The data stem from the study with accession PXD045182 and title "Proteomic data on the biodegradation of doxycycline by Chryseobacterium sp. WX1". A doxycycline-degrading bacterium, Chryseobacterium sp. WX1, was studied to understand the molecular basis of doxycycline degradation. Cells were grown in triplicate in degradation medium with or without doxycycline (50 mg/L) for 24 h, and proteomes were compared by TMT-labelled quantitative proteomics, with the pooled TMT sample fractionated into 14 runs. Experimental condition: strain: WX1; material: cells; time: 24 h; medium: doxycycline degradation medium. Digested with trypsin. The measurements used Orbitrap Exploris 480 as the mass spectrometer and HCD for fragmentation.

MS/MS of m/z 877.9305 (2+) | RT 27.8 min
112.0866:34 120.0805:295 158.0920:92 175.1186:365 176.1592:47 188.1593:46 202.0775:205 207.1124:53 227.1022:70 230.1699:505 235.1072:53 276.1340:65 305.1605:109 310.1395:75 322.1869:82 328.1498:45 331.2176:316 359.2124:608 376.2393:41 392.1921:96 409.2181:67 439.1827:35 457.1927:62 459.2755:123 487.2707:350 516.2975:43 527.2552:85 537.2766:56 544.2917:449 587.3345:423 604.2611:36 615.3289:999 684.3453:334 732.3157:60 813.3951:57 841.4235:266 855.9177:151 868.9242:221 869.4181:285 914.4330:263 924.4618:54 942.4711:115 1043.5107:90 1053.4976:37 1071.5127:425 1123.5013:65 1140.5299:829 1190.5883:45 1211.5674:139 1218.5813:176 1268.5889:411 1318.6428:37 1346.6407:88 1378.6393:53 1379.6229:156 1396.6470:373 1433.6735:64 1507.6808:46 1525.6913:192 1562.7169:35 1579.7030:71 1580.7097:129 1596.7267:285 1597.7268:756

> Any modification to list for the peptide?
Yes, this peptide carries a TMT 6/10/11-plex tag on the N-terminus.

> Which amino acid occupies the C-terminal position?
That is arginine (R).

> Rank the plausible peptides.
(+229.16)-EQGAPETEFQSFR
Chance of being right: 99%

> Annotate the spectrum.
615.33: b4
1140.53: y9
359.21: b1
230.17: tag ion
544.29: b3
1071.51: b8
587.33: a4
1268.59: y11
1396.65: y12
175.12: y1
487.27: b2
684.35: y5
331.22: a1
120.08: immonium F
869.42: parent-NH3++
841.42: b6
914.43: y7
868.92: parent-H2O++
1218.58: b9
1379.62: y12-NH3
1211.57: y10
459.28: a2
942.47: b7
305.16: y2-NH3
392.19: y3-NH3
158.09: y1-NH3
1346.64: b10
322.19: y2
310.14: int PET-H2O
227.10: int PE
409.22: y3
1123.50: y9-NH3
276.13: int FQ
1433.67: b11
457.19: int PETE
732.32: int PETEFQ
813.40: y6
537.28: y4
924.46: b7-H2O
1378.64: y12-H2O
207.11: int SF-CO
235.11: int SF
1190.59: a9
328.15: int PET
516.30: a3
1318.64: a10
1053.50: b8-H2O
604.26: int PETEF
1562.72: b12-H2O
112.09: immonium R-NH3

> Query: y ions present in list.
y1, y2, y3, y4, y5, y6, y7, y9, y10, y11 and y12.

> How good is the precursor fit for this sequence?
The m/z calculates to 877.9310, so the error is -0.6 ppm.